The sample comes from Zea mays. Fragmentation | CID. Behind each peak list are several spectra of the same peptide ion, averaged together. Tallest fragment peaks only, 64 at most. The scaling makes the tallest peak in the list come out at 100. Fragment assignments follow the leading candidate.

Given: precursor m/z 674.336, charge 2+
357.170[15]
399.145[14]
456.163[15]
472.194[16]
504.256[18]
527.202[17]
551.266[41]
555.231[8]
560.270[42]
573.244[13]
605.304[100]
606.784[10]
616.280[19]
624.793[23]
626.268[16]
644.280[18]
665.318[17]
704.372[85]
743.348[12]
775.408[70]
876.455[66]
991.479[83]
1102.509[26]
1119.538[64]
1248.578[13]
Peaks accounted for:
- 504.256: y4
- 605.304: y5
- 704.372: y6
- 775.408: y7
- 876.455: y8
- 991.479: y9
- 1119.538: y10
- 560.270: y10++
- 1248.578: y11
- 624.793: y11++
- 357.170: b3
- 472.194: b4
- 573.244: b5
- 644.280: b6
- 743.348: b7
- 551.266: y10-H2O++
- 616.280: y11-NH3++
- 555.231: b5-H2O
- 626.268: b6-H2O
- 665.318: precursor-H2O++
Ranking:
1. VEQDTAVTEEVK | 99%
Formula: C56H94N14O24
Calculated monoisotopic mass: 1346.6565 Da